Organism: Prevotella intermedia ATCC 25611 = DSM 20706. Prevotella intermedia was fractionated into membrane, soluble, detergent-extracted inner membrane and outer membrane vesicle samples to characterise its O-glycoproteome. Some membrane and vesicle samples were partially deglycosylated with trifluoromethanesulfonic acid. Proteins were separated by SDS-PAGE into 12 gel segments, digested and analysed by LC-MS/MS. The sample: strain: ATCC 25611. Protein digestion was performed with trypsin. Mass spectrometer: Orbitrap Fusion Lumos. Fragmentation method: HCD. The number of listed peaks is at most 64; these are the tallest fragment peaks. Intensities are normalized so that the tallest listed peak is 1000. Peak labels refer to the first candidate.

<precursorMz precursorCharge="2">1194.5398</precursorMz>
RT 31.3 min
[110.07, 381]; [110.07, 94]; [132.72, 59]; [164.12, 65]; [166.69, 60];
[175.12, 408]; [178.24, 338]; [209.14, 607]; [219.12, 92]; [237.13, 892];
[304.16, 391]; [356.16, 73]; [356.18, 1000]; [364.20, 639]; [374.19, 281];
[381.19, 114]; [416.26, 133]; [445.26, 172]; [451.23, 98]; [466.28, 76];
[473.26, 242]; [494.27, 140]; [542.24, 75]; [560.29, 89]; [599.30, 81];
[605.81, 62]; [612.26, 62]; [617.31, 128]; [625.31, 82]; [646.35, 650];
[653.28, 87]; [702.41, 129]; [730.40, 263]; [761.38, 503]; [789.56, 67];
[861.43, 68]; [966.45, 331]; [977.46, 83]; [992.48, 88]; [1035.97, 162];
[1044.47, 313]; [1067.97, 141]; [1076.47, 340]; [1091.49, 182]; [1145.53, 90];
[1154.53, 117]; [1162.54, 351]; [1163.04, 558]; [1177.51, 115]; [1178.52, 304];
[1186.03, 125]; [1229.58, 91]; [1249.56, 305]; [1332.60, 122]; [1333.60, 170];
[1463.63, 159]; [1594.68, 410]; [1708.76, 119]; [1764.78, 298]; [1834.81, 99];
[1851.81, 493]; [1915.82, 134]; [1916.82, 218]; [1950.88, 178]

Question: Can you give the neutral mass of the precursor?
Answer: 2387.065 Da. Working: subtract the proton mass 1.00728 from the m/z, then multiply by 2.

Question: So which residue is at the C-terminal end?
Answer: R = arginine.

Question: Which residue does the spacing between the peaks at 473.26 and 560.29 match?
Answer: The peaks are 87.03 apart, matching serine (S) with residue mass 87.03.

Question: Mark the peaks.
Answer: 110.07 H immonium; 175.12 y1; 209.14 a2; 219.12 b2-H2O; 237.13 b2; 356.18 b3-H2O; 374.19 b3; 381.19 internal HVSG; 416.26 y3; 445.26 a4; 473.26 b4; 560.29 b5; 599.30 b6-H2O; 617.31 b6; 646.35 y5; 702.41 a7; 730.40 b7; 761.38 y6; 861.43 b8; 977.46 y8; 992.48 b9; 1044.47 y19-CH4SO++; 1067.97 y19-NH3++; 1076.47 y19++; 1091.49 y9; 1162.54 prec-CH4SO++; 1163.04 prec-CH4SO++ iso1; 1178.52 y10; 1186.03 prec-NH3++; 1249.56 y11; 1332.60 y12-CH4SO; 1333.60 y12-CH4SO iso1; 1463.63 y13-CH4SO; 1594.68 y14-CH4SO; 1764.78 y16-CH4SO; 1851.81 y17-CH4SO; 1915.82 y17; 1916.82 y17 iso1; 1950.88 y18-CH4SO

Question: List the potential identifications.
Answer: HVHVSGLMMM(+15.99)ASNTDDTEQIR
Confidence: 85%
Other possibilities: HVHVSGLMM(+15.99)MASNTDDTEQIR 15%